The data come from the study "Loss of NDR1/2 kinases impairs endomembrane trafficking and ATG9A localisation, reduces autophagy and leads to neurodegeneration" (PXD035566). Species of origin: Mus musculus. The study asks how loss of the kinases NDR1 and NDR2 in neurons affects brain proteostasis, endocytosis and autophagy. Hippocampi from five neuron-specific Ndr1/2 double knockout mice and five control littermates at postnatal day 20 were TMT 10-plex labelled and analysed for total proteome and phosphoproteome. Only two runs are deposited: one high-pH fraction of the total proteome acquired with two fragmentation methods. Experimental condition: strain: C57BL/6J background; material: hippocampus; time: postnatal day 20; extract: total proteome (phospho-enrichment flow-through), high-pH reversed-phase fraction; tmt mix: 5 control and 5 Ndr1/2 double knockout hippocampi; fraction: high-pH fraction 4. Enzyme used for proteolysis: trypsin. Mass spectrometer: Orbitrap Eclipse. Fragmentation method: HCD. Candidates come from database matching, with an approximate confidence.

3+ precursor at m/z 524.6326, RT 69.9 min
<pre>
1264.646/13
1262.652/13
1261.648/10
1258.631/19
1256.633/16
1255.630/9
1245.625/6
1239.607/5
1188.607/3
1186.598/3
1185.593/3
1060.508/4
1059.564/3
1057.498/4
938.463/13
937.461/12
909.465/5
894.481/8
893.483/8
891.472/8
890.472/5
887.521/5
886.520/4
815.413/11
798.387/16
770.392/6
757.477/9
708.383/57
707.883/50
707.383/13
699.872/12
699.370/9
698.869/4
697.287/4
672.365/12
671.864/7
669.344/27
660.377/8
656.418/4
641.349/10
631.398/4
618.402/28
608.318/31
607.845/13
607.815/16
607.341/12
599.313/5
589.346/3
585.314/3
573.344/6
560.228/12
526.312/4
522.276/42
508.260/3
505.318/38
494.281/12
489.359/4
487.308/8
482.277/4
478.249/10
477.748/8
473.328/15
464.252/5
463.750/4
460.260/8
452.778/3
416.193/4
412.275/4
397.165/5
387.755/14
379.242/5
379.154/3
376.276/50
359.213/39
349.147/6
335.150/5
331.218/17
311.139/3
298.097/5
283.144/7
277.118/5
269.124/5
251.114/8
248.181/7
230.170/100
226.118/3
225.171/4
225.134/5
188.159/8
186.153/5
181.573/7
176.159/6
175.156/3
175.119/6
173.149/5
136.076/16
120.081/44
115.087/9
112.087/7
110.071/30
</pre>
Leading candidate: (+229.16)-EYFERLEK(+229.16)
Chance of being right: 0.99
Mass error: -0.1 ppm | Matched intensity: 48% | Bonds covered: 7 of 7 | Protein: cAMP-dependent protein kinase type I-alpha regulatory subunit (Prkar1a, Q9DBC7) | Precursor neutral mass: 1570.876 Da
Peaks accounted for:
  230.170 tag ion
  376.276 y1
  120.081 imm. F
  522.276 b2
  359.213 b1
  505.318 y2
  618.402 y3
  669.344 b3
  331.218 a1
  136.076 imm. Y
  798.387 b4
  387.755 y4(2+)
  607.845 y7(2+) 13C
  938.463 b5-NH3 13C
  937.461 b5-NH3
  607.341 y7(2+)
  494.281 a2
  641.349 a3
  478.249 b5(2+) 13C
  757.477 y4-NH3
  477.748 b5(2+)
  487.308 y2-H2O
  112.087 imm. R-NH3
  770.392 a4
  379.242 y4-NH3(2+)
  887.521 y5-NH3 13C
  886.520 y5-NH3